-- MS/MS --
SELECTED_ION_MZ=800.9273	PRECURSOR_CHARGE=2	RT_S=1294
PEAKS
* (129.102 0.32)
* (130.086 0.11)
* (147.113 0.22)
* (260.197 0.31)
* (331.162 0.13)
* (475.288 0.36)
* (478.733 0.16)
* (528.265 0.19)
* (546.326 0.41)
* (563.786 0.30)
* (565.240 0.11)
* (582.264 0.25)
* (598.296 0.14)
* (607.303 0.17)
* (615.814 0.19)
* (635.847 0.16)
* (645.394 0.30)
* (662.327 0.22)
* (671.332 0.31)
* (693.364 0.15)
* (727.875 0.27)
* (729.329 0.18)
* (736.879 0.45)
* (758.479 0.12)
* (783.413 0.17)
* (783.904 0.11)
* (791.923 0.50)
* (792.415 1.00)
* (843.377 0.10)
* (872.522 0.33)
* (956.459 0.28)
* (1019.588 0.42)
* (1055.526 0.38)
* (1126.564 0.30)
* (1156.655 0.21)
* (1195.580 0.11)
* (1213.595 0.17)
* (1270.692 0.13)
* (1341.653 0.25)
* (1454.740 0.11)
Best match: KSDNHFNIVASQLK
Reliability: 99%
Formula: C70H113N21O22 | Monoisotopic mass: 1599.8369 Da | Bond coverage: 13 of 13 | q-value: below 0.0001 | Neutral mass: 1599.840 Da
Identified fragments:
| m/z | ion |
|---|---|
| 129.102 | y1-H2O+ |
| 130.086 | y1-NH3+ |
| 147.113 | y1+ |
| 260.197 | y2+ |
| 331.162 | b3+ |
| 475.288 | y4+ |
| 478.733 | b8++ |
| 528.265 | b9++ |
| 546.326 | y5+ |
| 563.786 | b10++ |
| 565.240 | b5-NH3+ |
| 582.264 | b5+ |
| 598.296 | b11-H2O++ |
| 607.303 | b11++ |
| 635.847 | y11++ |
| 645.394 | y6+ |
| 662.327 | b12-H2O++ |
| 671.332 | b12++ |
| 693.364 | y12++ |
| 727.875 | b13++ |
| 729.329 | b6+ |
| 736.879 | y13++ |
| 758.479 | y7+ |
| 791.923 | parent-H2O++ |
| 792.415 | parent-NH3++ |
| 843.377 | b7+ |
| 872.522 | y8+ |
| 956.459 | b8+ |
| 1019.588 | y9+ |
| 1055.526 | b9+ |
| 1126.564 | b10+ |
| 1156.655 | y10+ |
| 1195.580 | b11-H2O+ |
| 1213.595 | b11+ |
| 1270.692 | y11+ |
| 1341.653 | b12+ |
| 1454.740 | b13+ |

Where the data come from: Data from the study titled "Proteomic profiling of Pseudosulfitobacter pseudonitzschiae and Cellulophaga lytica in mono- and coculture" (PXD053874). The study's record names Cellulophaga lytica and Pseudosulfitobacter pseudonitzschiae. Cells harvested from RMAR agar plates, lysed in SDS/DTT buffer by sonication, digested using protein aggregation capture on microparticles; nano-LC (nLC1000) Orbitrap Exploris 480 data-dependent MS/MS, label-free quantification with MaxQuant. Sample details: material: cells from agar colonies; medium: RMAR agar (1.2% agar). Peptides were generated by digestion with trypsin. For these measurements the instrument was Orbitrap Exploris 480 and fragmentation was done by HCD.